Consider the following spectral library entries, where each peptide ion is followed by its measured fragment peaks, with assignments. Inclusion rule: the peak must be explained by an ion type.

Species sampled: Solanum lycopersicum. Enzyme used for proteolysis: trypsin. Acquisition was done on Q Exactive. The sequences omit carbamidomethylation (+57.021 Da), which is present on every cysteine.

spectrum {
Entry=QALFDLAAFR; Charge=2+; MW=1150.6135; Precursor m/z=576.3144
m/e Height assignment
120.081 999 imm. F
158.092 76 y1-NH3+
172.108 253 a2+
175.119 711 y1+
182.092 668 b2-H2O+
200.103 374 b2+
295.176 100 b3-H2O+
296.160 135 b3-NH3+
305.160 69 y2-NH3+
313.188 81 b3+
376.190 262 int. LFD
393.224 248 y3+
464.263 359 y4+
557.272 126 b5-H2O+
567.310 232 precursor-H2O++
692.373 897 y6+
839.439 908 y7+
952.523 759 y8+
1023.562 100 y9+
}
Match confidence: confident

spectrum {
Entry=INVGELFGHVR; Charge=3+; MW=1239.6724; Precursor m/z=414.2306
m/e Height assignment
120.081 599 imm. F
129.102 129 int. VG-CO
157.097 105 int. VG
175.119 349 y1+
187.072 156 int. GE
200.139 144 a2+
211.107 94 b2-NH3+
228.135 480 b2+
468.268 565 y4+
615.336 999 y5+
728.422 198 y6+
914.476 654 y8+
}
Match confidence: confident

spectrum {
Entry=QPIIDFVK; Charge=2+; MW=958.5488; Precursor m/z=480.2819
m/e Height assignment
120.081 523 imm. F
129.103 514 y1-H2O+
130.086 619 y1-NH3+
147.113 757 y1+
183.150 83 int. PI-CO
199.180 215 int. II-CO
201.123 193 int. ID-CO
208.108 409 b2-H2O+
209.092 562 b2-NH3+
211.144 47 int. PI
226.119 30 b2+
227.176 51 int. II
228.172 49 y2-H2O+
229.119 79 int. ID
235.108 138 int. DF-CO
246.182 355 y2+
263.103 215 int. DF
321.194 29 b3-H2O+
342.201 197 int. IID
362.172 53 int. DFV
376.188 275 int. IDF
393.250 367 y3+
434.278 47 b4-H2O+
471.277 264 precursor-H2O++
475.257 86 int. IDFV
489.270 89 int. IIDF
508.277 586 y4+
549.304 999 b5-H2O+
621.361 614 y5+
696.372 710 b6-H2O+
734.446 336 y6+
795.442 117 b7-H2O+
}
Match confidence: confident

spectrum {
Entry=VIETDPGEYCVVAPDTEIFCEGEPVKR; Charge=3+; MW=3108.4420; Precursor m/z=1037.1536
m/e Height assignment
120.081 52 imm. F
136.076 31 imm. Y
155.082 43 int. PG
175.119 182 y1+
185.165 946 a2+
213.088 58 int. DP
213.160 664 b2+
231.098 32 int. ET
243.135 134 int. IE
260.107 35 int. CV
284.124 316 int. PGE
303.215 27 y2+
324.102 32 int. YC
328.115 143 int. ETD-H2O
342.202 229 b3+
346.125 165 int. ETD
359.176 100 int. CVV
423.170 116 int. YCV
425.241 40 b4-H2O+
430.212 37 int. CVVA
443.177 55 int. ETDP
443.249 43 b4+
447.188 150 int. PGEY
499.336 327 y4+
522.238 42 int. YCVV
540.267 56 b5-H2O+
558.279 134 b5+
561.273 32 y9++
607.223 119 int. PGEYC
685.400 203 y6+
706.288 258 int. PGEYCV
814.442 105 y7+
830.400 35 y14-NH3++
838.901 372 y14++
874.420 254 y15++
973.495 54 y17++
973.999 102 y17++ isotope
974.471 279 y8+
1053.508 137 y18++
1121.543 336 y9+
1135.035 148 y19++
1234.632 148 y10+
1276.600 440 y22++
1334.109 41 y23++
1363.676 98 y11+
1464.712 181 y12+
1676.798 999 y14+
1747.837 489 y15+
1829.899 39 y16-NH3+
1846.910 221 y16+
1945.964 46 y17+
}
Match confidence: confident

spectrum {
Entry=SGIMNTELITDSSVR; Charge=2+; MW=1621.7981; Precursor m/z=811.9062
m/e Height assignment
145.060 67 b2+
175.120 247 y1+
216.098 191 int. NT
230.151 73 a3+
258.145 990 b3+
347.136 66 int. MNT
361.219 70 y3+
389.188 76 b4+
448.253 666 y4+
563.281 105 y5+
664.327 967 y6+
777.411 885 y7+
890.495 942 y8+
1019.538 900 y9+
1120.581 892 y10+
1216.628 108 y11-H2O+
1217.600 357 y11-NH3+
1234.632 999 y11+
1348.645 67 y12-NH3+
1365.677 461 y12+
}
Match confidence: confident